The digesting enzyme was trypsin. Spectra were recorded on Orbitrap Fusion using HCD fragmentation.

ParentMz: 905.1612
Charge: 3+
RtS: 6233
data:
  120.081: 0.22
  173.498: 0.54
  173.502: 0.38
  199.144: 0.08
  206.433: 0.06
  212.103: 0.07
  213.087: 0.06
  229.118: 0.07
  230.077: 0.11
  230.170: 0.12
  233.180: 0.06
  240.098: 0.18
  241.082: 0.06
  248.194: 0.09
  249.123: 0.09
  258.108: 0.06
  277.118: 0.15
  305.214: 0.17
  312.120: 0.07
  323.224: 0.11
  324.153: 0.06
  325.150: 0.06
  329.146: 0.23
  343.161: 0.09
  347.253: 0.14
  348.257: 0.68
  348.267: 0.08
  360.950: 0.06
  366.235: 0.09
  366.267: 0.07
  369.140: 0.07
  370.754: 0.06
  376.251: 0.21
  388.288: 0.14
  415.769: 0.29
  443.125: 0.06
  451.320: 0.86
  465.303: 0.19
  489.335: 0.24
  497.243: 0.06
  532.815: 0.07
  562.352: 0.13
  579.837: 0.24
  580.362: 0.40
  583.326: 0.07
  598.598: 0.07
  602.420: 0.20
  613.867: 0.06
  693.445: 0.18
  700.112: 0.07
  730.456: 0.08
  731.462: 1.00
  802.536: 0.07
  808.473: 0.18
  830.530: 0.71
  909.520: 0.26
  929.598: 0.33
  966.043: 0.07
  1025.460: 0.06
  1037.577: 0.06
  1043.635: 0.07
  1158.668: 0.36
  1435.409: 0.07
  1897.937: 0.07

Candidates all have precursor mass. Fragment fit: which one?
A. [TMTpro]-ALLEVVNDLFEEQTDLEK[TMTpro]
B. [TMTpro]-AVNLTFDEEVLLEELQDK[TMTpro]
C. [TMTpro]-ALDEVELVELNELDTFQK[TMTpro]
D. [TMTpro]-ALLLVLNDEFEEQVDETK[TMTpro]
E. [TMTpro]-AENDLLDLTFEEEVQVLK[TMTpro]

Choice A, [TMTpro]-ALLEVVNDLFEEQTDLEK[TMTpro]. The b and y ions that match come to 14 for A, 2 for B, 3 for C, 4 for D and 2 for E.

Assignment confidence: high
Fragment matches: imm(F) at 120.081, internal-VV at 199.144, internal-EV at 229.118, internal-ND at 230.077, internal-EQ-H2O at 240.098, internal-FE-CO at 249.123, internal-EQ at 258.108, internal-FE at 277.118, whole tag at 305.214, internal-VND at 329.146, internal-NDL at 343.161, a1 at 348.257, b1 at 376.251, y1 at 451.320, b2 at 489.335, y2-H2O at 562.352, y2 at 580.362, b3 at 602.420, y3 at 693.445, b4 at 731.462, a5 at 802.536, y4 at 808.473, b5 at 830.530, y5 at 909.520, b6 at 929.598, y6 at 1037.577, b7 at 1043.635, b8 at 1158.668